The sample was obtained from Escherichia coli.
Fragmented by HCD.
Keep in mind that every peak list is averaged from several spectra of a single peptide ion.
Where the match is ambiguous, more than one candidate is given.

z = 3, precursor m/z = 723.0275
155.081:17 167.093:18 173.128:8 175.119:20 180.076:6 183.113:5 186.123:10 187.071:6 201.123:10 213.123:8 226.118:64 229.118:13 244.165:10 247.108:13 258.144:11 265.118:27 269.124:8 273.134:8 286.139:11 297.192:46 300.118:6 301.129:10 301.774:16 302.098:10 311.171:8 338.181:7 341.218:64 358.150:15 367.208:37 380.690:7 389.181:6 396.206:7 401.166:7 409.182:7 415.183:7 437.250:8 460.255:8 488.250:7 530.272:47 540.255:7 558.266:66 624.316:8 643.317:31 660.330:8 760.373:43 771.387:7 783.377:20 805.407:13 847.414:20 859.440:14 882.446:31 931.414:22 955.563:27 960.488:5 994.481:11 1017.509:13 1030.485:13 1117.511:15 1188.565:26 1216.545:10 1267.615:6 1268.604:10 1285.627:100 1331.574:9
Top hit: SLGHYPGAVPGNGTVHGEVYR
P(correct): 99%
Modifications: none
Theoretical neutral mass: 2166.0606 Da
Backbone bonds with an ion: 13 of 20
Protein: Gamma-glutamylcyclotransferase family protein YtfP (ytfP, P0AE48)
Residues the ladder does not order: S1-L2, H4-Y5, P6-A8, G11-N12, H16-E18
What each peak is: internal PG 155.08 | a2 173.13 | y1 175.12 | b2-H2O 183.11 | internal GE 187.07 | b2 201.12 | internal PGA 226.12 | internal EV 229.12 | b3 258.14 | internal PGN 269.12 | internal HY-CO 273.13 | internal GEV 286.14 | internal HY 301.13 | y2 338.18 | internal GHY 358.15 | y6++ 380.69 | internal YPGA 389.18 | y3 437.25 | a5 530.27 | b5-H2O 540.26 | b5 558.27 | y12++ 643.32 | y6 760.37 | b8 783.38 | y16++ 805.41 | y7 859.44 | b9 882.45 | y8 960.49 | y9 1017.51 | y11 1188.57 | y12-H2O 1267.62 | y12-NH3 1268.60 | y12 1285.63